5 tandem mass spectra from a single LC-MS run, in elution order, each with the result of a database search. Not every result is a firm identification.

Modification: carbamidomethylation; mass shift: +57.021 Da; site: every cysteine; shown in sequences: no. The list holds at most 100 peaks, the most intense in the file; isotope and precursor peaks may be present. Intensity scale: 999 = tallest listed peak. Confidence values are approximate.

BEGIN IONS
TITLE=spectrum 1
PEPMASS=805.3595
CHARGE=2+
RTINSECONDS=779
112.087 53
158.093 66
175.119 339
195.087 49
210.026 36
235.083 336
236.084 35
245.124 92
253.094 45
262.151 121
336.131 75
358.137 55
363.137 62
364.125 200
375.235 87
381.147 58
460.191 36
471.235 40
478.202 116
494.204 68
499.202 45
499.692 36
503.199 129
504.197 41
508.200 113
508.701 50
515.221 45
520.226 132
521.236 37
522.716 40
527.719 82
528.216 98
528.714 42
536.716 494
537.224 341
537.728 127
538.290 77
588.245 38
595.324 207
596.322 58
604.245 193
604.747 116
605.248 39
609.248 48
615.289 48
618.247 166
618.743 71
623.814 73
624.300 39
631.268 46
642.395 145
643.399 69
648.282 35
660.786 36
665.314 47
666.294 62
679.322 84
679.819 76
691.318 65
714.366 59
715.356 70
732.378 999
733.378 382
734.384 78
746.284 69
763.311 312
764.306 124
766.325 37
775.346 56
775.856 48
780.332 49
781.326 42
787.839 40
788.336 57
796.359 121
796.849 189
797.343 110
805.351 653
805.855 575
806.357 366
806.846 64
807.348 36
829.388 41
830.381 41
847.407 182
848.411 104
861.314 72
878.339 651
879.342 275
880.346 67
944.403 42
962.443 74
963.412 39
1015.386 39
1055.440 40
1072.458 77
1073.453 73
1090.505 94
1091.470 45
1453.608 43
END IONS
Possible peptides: no peptide assigned

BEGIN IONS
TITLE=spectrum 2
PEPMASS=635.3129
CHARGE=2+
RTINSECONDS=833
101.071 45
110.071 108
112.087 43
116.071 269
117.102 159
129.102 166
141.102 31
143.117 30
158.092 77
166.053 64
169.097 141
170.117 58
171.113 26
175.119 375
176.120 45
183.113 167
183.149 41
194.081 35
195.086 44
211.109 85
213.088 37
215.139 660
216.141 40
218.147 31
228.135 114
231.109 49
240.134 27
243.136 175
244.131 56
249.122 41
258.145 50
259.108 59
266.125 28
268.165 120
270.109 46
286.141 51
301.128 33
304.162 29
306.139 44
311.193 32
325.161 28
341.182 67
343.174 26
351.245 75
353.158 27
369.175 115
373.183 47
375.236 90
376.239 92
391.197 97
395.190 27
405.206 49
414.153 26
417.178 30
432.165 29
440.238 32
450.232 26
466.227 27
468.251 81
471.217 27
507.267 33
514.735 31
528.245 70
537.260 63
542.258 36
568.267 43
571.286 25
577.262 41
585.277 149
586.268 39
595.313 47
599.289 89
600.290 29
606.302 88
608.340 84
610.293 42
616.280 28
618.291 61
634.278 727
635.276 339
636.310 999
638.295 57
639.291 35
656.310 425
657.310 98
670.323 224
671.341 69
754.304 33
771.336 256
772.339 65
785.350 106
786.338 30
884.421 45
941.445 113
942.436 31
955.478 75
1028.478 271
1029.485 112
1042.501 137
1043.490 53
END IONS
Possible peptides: no confident match

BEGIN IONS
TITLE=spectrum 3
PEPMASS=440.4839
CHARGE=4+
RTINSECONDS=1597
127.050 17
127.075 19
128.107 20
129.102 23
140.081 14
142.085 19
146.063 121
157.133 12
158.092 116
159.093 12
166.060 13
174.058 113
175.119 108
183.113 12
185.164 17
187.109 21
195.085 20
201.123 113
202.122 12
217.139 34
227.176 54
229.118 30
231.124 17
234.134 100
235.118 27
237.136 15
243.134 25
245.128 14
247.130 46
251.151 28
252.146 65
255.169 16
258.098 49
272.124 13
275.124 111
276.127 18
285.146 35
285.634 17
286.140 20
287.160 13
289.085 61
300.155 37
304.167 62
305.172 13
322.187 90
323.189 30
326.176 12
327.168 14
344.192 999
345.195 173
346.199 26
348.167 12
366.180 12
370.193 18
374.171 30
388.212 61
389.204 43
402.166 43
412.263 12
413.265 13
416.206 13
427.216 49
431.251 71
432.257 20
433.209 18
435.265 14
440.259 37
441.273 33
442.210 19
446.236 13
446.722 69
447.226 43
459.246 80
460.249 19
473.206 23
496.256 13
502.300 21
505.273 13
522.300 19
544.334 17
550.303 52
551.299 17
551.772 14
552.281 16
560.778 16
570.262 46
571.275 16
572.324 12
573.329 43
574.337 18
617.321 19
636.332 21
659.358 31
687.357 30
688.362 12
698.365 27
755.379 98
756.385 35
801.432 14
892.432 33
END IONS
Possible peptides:
#1 (ac)-VLGDVIEVHGKHEER (very likely)
Mass error: +0.3 ppm
Matched peaks: 142.09 is b1+, 158.09 is y1-NH3+, 159.09 is y1-NH3+ M+1, 175.12 is y1+, 227.18 is a2+, 255.17 is b2+, 285.63 is y4++, 427.22 is b4+, 433.21 is y3+, 446.72 is y7++, 447.23 is y7++ M+1, 496.26 is y8++, 551.77 is y9-H2O++, 560.78 is y9++, 570.26 is y4+, 617.32 is y10++, 698.37 is y5+, 755.38 is y6+, 756.39 is y6+ M+1, 892.43 is y7+

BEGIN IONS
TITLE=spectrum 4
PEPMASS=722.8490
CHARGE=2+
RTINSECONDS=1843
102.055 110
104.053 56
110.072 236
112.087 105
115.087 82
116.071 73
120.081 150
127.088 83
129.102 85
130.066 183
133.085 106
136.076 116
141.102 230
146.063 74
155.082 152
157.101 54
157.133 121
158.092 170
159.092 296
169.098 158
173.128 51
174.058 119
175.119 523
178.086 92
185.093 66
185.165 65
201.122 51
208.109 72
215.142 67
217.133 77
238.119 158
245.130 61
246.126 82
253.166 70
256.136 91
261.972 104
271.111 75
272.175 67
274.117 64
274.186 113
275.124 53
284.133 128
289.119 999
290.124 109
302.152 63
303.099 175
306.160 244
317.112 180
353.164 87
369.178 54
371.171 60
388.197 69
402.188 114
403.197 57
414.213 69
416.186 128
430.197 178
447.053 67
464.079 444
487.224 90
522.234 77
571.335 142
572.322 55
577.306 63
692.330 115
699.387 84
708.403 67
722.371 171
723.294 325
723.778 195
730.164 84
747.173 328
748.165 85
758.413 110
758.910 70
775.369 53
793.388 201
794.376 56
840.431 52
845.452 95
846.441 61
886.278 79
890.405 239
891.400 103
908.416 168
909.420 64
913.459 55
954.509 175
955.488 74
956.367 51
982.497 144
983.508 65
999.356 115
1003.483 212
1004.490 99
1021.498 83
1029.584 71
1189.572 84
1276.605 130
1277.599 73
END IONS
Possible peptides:
#1 APSWID(-h2o)TGLSEMR (likely)
#2 APS(-h2o)WIDTGLSEMR (long shot)
Localization is not certain.
Matched peaks for the first candidate: 102.06 is Imm-E, 104.05 is Imm-M, 112.09 is Imm-R-NH3, 141.10 is a2+, 158.09 is y1-NH3+, 159.09 is Imm-W, 169.10 is b2+, 175.12 is y1+, 238.12 is b3-H2O+, 306.16 is y2+, 353.16 is PSW-H2O internal, 369.18 is ID(-h2o)TG internal, 371.17 is PSW internal, 388.20 is y7-H2O++, 522.23 is y4+, 692.33 is y6+, 775.37 is y7-H2O+, 793.39 is y7+, 890.41 is y8+, 891.40 is y8+ M+1, 1003.48 is y9+, 1004.49 is y9+ M+1, 1189.57 is y10+, 1276.61 is y11+, 1277.60 is y11+ M+1

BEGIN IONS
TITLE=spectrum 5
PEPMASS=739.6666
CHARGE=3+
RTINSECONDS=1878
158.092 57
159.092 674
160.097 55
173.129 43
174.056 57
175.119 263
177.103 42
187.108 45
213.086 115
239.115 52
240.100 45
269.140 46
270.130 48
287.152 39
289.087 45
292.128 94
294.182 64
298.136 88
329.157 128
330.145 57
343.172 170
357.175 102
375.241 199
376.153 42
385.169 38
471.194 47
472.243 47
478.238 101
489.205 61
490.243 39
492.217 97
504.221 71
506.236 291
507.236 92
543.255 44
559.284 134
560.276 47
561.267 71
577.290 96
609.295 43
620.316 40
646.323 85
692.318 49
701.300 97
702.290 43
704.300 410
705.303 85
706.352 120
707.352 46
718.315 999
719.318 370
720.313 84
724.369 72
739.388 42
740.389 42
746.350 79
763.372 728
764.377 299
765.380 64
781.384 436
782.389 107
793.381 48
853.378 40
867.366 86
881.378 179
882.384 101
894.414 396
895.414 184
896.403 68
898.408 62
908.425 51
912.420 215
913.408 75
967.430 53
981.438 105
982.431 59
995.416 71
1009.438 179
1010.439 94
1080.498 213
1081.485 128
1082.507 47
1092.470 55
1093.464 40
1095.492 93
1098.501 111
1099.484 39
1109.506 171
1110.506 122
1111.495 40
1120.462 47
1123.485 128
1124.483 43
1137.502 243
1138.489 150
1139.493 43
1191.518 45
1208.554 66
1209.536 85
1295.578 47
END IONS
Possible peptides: unassigned

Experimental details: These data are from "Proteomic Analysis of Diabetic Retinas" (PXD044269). Sample from Mus musculus. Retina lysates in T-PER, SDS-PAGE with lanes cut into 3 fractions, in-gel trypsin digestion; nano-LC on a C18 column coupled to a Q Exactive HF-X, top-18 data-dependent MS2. The sample: strain: C57BL/6J; material: retina; extract: global proteome (no glycan enrichment). enzyme=trypsin. Acquired with HCD fragmentation.